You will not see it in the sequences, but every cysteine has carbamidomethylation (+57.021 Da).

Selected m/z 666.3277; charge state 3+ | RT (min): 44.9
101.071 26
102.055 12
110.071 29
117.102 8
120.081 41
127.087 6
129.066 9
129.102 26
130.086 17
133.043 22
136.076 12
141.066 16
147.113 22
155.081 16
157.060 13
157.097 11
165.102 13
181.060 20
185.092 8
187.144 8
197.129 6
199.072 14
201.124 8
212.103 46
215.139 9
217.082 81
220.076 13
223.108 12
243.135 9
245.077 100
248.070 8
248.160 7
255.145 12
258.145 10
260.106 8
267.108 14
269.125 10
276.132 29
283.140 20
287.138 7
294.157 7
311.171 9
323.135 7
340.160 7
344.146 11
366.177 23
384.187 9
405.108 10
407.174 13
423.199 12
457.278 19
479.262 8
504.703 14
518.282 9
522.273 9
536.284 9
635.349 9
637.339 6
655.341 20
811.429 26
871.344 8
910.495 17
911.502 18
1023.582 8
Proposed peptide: DEVCSPGGATIVGVHELEK
How sure: very likely
Elemental formula: C84H137N23O31S
Error: +2.1 ppm
Explained intensity: 53%
Bonds covered: 8 of 18
Neutral mass: 1995.961 Da
What each peak is:
- imm(E), 102.055
- imm(H), 110.071
- y1-H2O, 129.102
- y1-NH3, 130.086
- imm(C(cam)), 133.043
- y1, 147.113
- internal-PGG, 212.103
- a2, 217.082
- b2, 245.077
- y2-H2O, 258.145
- internal-PGGA, 283.140
- internal-GVH, 294.157
- b3, 344.146
- internal-VHE, 366.177
- internal-PGGAT, 384.187
- internal-GVHE, 423.199
- internal-VHEL, 479.262
- y4, 518.282
- y5, 655.341
- y7, 811.429
- y8, 910.495
- y8 isotope, 911.502
- y9, 1023.582

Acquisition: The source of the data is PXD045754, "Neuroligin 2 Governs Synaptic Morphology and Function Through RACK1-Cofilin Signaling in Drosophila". Organism(s): Drosophila melanogaster. Experimental condition: extract: affinity pull-down. Enzymatic digestion was performed using trypsin. MS/MS on Q Exactive, fragmentation by HCD.